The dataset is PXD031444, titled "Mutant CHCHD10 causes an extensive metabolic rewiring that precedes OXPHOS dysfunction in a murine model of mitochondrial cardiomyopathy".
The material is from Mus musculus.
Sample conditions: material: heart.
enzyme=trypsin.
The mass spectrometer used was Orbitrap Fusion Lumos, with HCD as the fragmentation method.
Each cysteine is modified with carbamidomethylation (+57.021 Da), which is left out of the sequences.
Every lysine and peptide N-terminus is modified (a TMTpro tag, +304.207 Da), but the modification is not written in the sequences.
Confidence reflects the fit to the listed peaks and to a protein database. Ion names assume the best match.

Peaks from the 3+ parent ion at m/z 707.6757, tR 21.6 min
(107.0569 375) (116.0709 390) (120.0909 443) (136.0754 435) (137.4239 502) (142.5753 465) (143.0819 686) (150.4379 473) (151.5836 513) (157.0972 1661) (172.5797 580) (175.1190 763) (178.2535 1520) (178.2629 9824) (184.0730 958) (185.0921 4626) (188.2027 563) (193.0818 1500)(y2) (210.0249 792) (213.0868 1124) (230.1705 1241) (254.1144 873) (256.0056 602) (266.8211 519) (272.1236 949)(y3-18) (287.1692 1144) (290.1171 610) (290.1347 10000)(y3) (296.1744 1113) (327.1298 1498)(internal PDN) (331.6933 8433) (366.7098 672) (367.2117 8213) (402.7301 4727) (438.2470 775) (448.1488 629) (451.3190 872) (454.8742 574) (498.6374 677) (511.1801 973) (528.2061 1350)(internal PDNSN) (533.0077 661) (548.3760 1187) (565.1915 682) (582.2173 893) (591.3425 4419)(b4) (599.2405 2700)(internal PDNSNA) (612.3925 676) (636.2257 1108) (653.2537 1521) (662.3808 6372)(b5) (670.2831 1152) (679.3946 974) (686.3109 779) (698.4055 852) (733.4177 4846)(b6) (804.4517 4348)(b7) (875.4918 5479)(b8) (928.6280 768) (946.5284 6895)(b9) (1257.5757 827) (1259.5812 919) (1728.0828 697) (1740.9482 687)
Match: GASAAAAAAPDNSNAASEPSS, 90%
Molecular formula: C79[13C]7H138N24[15N]2O36
Calculated mass: 2119.9943 Da
Precursor error: +5.2 ppm
Intensity explained: 41%
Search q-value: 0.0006
Source protein: Selenide, water dikinase 2 (Sephs2, P97364)
Position in protein: 432-452
Species: Mus musculus
Precursor neutral mass: 2120.005 Da